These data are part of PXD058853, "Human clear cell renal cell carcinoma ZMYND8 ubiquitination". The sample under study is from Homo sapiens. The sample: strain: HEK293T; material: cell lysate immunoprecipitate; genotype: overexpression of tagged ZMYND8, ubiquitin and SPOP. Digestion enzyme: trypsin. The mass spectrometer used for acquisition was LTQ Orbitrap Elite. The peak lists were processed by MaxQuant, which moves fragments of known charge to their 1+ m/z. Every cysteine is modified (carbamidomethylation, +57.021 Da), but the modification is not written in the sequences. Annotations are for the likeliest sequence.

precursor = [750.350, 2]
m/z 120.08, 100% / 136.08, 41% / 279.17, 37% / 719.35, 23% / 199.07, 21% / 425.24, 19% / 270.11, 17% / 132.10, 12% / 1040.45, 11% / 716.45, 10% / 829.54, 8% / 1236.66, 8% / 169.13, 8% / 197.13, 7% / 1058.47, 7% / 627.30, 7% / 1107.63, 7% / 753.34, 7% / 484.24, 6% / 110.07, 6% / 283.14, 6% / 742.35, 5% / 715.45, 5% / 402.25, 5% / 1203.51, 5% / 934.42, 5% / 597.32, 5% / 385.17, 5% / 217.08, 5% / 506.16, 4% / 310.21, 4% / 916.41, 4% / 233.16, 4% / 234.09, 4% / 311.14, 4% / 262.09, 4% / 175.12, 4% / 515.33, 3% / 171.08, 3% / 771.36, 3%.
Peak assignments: y1 +I = 132.10 | y2 +F = 279.17 | b2 +DT = 217.08 | b4 +AP = 385.17 | b5 +V = 484.24 | b6 +L = 597.32 | b11 = 1058.47 | b2-H2O = 199.07 | b3-H2O = 270.11 | b11-H2O = 1040.45 | b12-H2O = 1203.51 | internal PV-CO = 169.13 | internal PV = 197.13 | internal YF-CO = 283.14 | internal PVL = 310.21 | internal YF = 311.14 | internal PVLD = 425.24 | internal PVLDSD = 627.30 | immonium F = 120.08 | immonium Y = 136.08
Shortlist:
  DTAPVLDSDGSYFI [secure]
Elemental formula: C67H98N14O25; Monoisotopic mass: 1498.6828 Da; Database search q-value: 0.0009; Measured neutral mass: 1498.685 Da; Cleavage: one end was not made by the enzyme; Order not shown by the fragments: D1-T2, A3-P4, D7-S11